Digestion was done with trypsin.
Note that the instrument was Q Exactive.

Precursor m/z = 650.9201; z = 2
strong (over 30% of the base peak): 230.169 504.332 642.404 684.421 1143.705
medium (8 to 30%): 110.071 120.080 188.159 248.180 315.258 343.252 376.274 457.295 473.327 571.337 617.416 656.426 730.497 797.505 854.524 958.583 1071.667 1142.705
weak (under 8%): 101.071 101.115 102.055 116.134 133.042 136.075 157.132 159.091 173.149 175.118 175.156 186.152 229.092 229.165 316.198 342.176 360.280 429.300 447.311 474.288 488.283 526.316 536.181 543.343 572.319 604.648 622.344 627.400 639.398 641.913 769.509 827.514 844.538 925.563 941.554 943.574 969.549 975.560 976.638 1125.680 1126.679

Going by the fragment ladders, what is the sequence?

The precursor's neutral mass is 1299.826 Da, given m/z 650.9201 and charge 2+.

The y series is read from the C-terminus and starts from water plus a proton (19.018):
y1 376.274: +357.256 = K(+229.16)
y2 447.311: +71.037 = A
y3 504.332: +57.021 = G
y4 617.416: +113.084 = L/I
y5 730.497: +113.081 = L/I
y6 844.538: +114.041 = N
y7 958.583: +114.045 = N
From the final y ion to the full peptide (MH+): 342.25 = L/I with the terminal +229.16

b ladder, read from the N-terminal end, beginning with a proton (1.007):
b1 343.252: +342.245 = L/I with the terminal +229.16
b2 457.295: +114.043 = N
b3 571.337: +114.042 = N
b4 684.421: +113.084 = L/I
b5 797.505: +113.084 = L/I
b6 854.524: +57.019 = G
b7 925.563: +71.039 = A
From the last b ion up to MH+ less water: 357.26 = K(+229.16)

With a calculated mass of 1299.828 Da, [+229.1629]-LNNLIGAK[+229.1629] is the matched peptide. The mass differences alone cannot distinguish L from I.

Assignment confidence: confident
Explained peaks: int. NN 229.092 | whole tag 230.169 | a1+ 315.258 | int. NNL 342.176 | b1+ 343.252 | y1+ 376.274 | a2+ 429.300 | y2+ 447.311 | b2+ 457.295 | y3+ 504.332 | a3+ 543.343 | b3+ 571.337 | y4+ 617.416 | precursor-H2O++ 641.913 | precursor-NH3++ 642.404 | a4+ 656.426 | b4+ 684.421 | y5+ 730.497 | a5+ 769.509 | b5+ 797.505 | y6-NH3+ 827.514 | y6+ 844.538 | b6+ 854.524 | b7+ 925.563 | y7-NH3+ 941.554 | y7+ 958.583